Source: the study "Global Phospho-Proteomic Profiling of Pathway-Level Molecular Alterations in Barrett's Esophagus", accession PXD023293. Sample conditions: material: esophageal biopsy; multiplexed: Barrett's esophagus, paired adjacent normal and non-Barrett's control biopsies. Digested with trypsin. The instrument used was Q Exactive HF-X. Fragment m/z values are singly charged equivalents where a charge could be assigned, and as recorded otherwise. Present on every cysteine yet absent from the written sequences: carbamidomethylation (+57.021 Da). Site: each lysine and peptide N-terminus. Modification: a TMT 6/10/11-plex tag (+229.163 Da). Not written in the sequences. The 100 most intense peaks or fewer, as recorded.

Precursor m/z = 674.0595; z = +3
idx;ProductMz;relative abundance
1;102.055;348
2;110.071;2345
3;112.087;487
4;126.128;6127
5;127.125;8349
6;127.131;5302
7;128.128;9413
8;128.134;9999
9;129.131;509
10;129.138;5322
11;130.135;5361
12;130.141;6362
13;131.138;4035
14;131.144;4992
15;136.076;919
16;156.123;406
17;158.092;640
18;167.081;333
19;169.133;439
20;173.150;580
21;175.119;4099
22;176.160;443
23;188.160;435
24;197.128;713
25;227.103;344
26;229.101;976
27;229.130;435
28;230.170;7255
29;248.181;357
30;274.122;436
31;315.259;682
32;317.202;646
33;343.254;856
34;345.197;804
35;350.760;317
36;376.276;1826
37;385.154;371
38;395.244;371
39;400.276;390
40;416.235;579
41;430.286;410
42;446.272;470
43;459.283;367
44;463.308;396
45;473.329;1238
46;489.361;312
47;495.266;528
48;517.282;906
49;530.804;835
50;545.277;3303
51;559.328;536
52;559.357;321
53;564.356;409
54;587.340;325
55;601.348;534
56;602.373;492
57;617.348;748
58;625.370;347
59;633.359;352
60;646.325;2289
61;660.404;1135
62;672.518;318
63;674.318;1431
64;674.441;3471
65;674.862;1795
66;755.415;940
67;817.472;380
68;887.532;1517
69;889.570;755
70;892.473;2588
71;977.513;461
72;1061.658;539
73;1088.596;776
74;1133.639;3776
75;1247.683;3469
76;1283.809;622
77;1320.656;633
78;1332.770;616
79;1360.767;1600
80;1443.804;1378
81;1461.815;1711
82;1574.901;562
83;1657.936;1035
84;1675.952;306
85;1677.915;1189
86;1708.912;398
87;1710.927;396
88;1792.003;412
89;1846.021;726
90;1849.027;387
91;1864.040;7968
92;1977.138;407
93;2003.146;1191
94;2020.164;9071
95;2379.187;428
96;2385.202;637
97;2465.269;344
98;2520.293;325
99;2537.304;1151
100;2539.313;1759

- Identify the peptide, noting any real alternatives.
    IKGCTDNLTLTVAR (0.99)

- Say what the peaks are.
  - 112.087: immonium R-NH3
- 126.128: reporter ion
- 127.125: reporter ion
- 127.131: reporter ion
- 128.128: reporter ion
- 128.134: reporter ion
- 129.131: reporter ion
- 129.138: reporter ion
- 130.135: reporter ion
- 130.141: reporter ion
- 131.138: reporter ion
- 131.144: reporter ion
- 158.092: y(1)-NH3
- 175.119: y(1)
- 229.130: y(2)-NH3
- 230.170: whole tag
- 315.259: a(1)
- 343.254: b(1)
- 350.760: b(2)++
- 446.272: y(4)
- 459.283: b(4)++
- 559.357: y(5)
- 660.404: y(6)
- 887.532: y(8)
- 1133.639: b(6)
- 1247.683: b(7)
- 1320.656: y(12)
- 1332.770: a(8)
- 1360.767: b(8)
- 1443.804: b(9)-H2O
- 1461.815: b(9)
- 1574.901: b(10)
- 1657.936: b(11)-H2O
- 1675.952: b(11)
- 1677.915: y(13)
- 2020.164: precursor

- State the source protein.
  PDZ and LIM domain protein 1 (PDLIM1, O00151), residues 70 to 83.

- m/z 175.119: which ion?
  m/z 175.119 is assigned as y(1), that is, the last residue (R), charge 1+.

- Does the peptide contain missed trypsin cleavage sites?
  1, namely after K2.